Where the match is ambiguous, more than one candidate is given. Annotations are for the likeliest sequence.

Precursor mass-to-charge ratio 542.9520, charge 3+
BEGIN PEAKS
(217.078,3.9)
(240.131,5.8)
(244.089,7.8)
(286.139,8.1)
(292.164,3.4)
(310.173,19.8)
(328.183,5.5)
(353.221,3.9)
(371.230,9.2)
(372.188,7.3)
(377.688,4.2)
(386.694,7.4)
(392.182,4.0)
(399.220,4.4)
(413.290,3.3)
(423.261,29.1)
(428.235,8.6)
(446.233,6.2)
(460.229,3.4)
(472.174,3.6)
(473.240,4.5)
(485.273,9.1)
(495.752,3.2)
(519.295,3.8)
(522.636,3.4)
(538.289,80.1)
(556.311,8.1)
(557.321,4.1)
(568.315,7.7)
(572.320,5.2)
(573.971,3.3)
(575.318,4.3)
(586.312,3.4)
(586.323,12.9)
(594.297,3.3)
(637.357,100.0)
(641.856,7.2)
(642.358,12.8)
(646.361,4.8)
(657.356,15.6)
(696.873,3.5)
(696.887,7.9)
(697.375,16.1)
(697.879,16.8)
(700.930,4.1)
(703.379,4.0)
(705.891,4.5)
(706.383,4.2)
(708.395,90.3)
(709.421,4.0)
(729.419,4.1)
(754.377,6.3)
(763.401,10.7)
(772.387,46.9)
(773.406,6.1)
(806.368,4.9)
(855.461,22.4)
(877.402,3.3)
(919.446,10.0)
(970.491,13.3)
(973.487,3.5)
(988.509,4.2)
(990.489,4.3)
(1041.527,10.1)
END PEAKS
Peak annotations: 310.17 y2, 423.26 y3, 538.29 y4, 637.36 y5, 708.40 y6, 855.46 y7, 428.24 y7(2+), 970.49 y8, 1041.53 y9, 641.86 y11(2+), 705.89 y12(2+), 763.40 y13(2+), 217.08 b2, 473.24 b4, 586.32 b5, 657.36 b6, 772.39 b7, 386.69 b7(2+), 919.45 b8, 460.23 b8(2+), 990.49 b9, 495.75 b9(2+), 292.16 y2-18, 696.87 y12-18(2+), 697.38 y12-17(2+), 568.32 b5-18, 754.38 b7-18, 377.69 b7-18(2+), 286.14 internal-AVD, 372.19 internal-DQK, 392.18 internal-DLY, 485.27 internal-DQKI, 697.88 y12-17(2+) 13C
Leading candidate: TDQKIADFAVDLYK, probability 99%
Mods: none
Monoisotopic mass: 1625.8301 Da
Share of listed intensity explained: 79%
Backbone bonds with an ion: 12 of 13
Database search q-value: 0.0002
Protein's organism: Mus musculus
Order not shown by the fragments: Y13-K14

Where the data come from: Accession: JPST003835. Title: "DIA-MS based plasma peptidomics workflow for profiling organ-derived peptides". Source organism: Mus musculus. Conditions of this sample: material: pancreas; extract: endogenous peptide extract. Data were acquired on peptides that had not been treated with a protease. The measurements were made on timsTOF HT.